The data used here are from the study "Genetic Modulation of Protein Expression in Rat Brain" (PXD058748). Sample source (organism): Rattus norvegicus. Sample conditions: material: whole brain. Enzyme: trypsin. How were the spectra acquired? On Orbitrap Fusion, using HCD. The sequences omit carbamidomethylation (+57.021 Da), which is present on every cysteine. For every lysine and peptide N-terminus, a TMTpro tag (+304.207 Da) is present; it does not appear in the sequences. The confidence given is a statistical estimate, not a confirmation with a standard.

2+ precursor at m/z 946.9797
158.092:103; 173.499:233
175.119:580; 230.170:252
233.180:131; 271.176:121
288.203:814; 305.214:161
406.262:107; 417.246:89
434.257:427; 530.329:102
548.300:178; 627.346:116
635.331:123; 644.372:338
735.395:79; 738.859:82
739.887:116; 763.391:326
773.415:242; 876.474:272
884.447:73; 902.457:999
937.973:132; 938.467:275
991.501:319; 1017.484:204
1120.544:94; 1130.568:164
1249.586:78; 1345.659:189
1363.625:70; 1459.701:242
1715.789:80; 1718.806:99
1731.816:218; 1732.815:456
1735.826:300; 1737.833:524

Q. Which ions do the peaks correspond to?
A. 175.119 -> y1 +R, 288.203 -> y2 +L, 417.246 -> y3 +E, 530.329 -> y4 +L, 644.372 -> y5 +N, 773.415 -> y6 +E, 902.457 -> y7 +E, 1017.484 -> y8 +D, 1130.568 -> y9 +L, 1345.659 -> y11 +SQ, 1459.701 -> y12 +N, 434.257 -> b1 +E, 548.300 -> b2 +N, 635.331 -> b3 +S, 763.391 -> b4 +Q, 876.474 -> b5 +L, 991.501 -> b6 +D, 1120.544 -> b7 +E, 1249.586 -> b8 +E, 1363.625 -> b9 +N, 158.092 -> y1-NH3, 271.176 -> y2-NH3, 627.346 -> y5-NH3, 884.447 -> y7-H2O, 406.262 -> a1, 735.395 -> a4, 937.973 -> parent-H2O++, 938.467 -> parent-NH3++, 305.214 -> tag ion

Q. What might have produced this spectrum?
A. ENSQLDEENLELR - 99%